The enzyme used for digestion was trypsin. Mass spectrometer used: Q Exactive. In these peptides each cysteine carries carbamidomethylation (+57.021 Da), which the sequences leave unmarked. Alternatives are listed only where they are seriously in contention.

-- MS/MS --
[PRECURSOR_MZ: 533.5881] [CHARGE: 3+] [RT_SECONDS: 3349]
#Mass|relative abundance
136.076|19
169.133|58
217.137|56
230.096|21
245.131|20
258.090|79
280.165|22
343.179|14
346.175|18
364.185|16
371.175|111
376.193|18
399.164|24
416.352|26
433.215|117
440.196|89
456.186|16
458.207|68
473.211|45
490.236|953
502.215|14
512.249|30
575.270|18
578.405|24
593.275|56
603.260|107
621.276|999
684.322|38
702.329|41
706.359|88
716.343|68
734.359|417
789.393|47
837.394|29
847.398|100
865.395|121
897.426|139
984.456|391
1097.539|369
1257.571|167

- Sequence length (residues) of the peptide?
  14 residues in total.

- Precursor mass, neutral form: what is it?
  1597.742 Da. Working: subtract the proton mass 1.00728 from the m/z, then multiply by 3.

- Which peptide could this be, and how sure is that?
  1. LMPCLSYLMGGSNR, probability 99%

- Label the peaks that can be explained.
  376.19: y3; 433.22: y4; 490.24: y5; 621.28: y6; 734.36: y7; 897.43: y8; 984.46: y9; 1097.54: y10; 1257.57: y11; 245.13: b2; 502.22: b4; 702.33: b6; 865.40: b7; 473.21: y5-17; 603.26: y6-18; 716.34: y7-18; 684.32: b6-18; 217.14: a2; 837.39: a7; 230.10: int(PC-28); 258.09: int(PC); 346.18: int(LSY-18); 364.19: int(LSY); 371.18: int(PCL); 458.21: int(PCLS); 136.08: immonium Y

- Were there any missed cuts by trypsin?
  No missed cleavages.

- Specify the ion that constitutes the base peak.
  Peak m/z 621.276 -> y6: the last 6 residues (MGGSNR), charge 1+.

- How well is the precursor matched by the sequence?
  The deviation from the calculated m/z of 533.5878 is +0.6 ppm.

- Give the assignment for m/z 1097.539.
  You are looking at y10 at m/z 1097.539, which corresponds to the last 10 residues (LSYLMGGSNR), charge 1+.